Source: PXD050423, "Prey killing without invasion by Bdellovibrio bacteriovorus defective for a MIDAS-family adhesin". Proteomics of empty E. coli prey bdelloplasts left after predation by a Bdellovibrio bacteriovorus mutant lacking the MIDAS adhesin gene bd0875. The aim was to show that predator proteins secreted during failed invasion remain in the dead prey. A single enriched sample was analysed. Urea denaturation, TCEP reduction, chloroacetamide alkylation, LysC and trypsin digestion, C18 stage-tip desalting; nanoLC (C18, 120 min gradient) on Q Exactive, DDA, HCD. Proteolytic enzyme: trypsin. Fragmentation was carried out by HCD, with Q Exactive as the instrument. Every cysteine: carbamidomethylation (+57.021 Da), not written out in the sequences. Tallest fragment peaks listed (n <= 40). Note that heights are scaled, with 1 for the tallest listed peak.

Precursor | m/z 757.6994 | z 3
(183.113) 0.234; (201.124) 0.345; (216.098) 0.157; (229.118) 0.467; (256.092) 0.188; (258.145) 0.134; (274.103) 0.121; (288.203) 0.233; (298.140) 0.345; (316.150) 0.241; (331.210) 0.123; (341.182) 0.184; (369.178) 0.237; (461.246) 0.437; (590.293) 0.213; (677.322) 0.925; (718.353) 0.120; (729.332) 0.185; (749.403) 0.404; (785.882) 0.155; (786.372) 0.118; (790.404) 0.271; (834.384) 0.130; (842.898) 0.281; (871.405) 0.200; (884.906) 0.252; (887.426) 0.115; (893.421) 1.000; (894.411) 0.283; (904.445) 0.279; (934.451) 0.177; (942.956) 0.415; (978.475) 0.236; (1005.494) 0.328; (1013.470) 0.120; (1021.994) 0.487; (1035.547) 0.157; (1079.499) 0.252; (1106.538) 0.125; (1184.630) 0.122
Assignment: unassigned
Measured neutral mass: 2270.076 Da